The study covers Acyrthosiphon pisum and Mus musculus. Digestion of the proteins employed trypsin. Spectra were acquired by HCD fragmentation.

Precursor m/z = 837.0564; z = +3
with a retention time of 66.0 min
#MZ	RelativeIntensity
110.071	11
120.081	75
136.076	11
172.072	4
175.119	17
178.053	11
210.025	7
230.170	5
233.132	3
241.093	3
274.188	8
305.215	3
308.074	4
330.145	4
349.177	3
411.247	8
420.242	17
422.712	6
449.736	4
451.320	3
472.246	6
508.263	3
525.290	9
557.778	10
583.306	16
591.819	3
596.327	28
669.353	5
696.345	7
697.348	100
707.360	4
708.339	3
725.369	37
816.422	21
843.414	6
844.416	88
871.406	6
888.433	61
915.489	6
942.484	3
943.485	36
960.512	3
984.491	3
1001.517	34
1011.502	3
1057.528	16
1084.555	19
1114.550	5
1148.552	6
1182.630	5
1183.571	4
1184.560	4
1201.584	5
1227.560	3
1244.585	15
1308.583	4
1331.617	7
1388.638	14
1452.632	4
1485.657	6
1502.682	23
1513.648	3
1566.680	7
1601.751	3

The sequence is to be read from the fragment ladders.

The uncharged mass of the precursor at m/z 837.0564 (3+) is 2508.147 Da.

y ladder (C-terminus first), start = water + proton (19.018):
y1 175.119: +156.101 = R
y2 274.188: +99.069 = V
y3 411.247: +137.059 = H
y4 525.290: +114.043 = N
y5 596.327: +71.037 = A
y6 725.369: +129.042 = E
y7 888.433: +163.064 = Y
y8 1001.517: +113.084 = L/I
y9 1148.552: +147.035 = M(+15.99)
y10 1308.583: +160.031 = C(+57.02)
y12 1452.632: +144.049 = a gap that could be G + S
y13 1566.680: +114.048 = N
Subtract the last y ion from the whole peptide (MH+): 942.47 = an unassigned stretch

b series, read from the N-terminus, starting from a proton (1.007):
b1 420.242: +419.235 = D with the terminal +304.21
b2 583.306: +163.064 = Y
b3 697.348: +114.042 = N
b4 844.416: +147.068 = F
b5 943.485: +99.069 = V
b6 1057.528: +114.043 = N
b7 1114.550: +57.022 = G
b8 1201.584: +87.034 = S

The matched sequence, [TMTpro]-DYNFVNGSC[Carbamidomethyl]M[Oxidation]LYEANHVR, has a theoretical mass of 2508.149 Da. Note that the steps do not separate L from I.

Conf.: 99%
Annotated peaks: 175.119 y(1); 274.188 y(2); 411.247 y(3); 525.290 y(4); 596.327 y(5); 725.369 y(6); 888.433 y(7); 1001.517 y(8); 1148.552 y(9); 1308.583 y(10); 1452.632 y(12); 1566.680 y(13); 420.242 b(1); 583.306 b(2); 697.348 b(3); 844.416 b(4); 943.485 b(5); 1057.528 b(6); 1114.550 b(7); 1201.584 b(8); 508.263 y(4)-NH3; 707.360 y(6)-H2O; 708.339 y(6)-NH3; 871.406 y(7)-NH3; 984.491 y(8)-NH3; 1084.555 y(9)-CH4SO; 1244.585 y(10)-CH4SO; 1331.617 y(11)-CH4SO; 1388.638 y(12)-CH4SO; 1502.682 y(13)-CH4SO; 1601.751 y(14)-CH4SO; 1183.571 b(8)-H2O; 1184.560 b(8)-NH3; 669.353 a(3); 816.422 a(4); 915.489 a(5); 172.072 int NG; 308.074 int C[Carbamidomethyl]M[Oxidation]; 110.071 H immonium; 120.081 F immonium; 136.076 Y immonium; 305.215 tag ion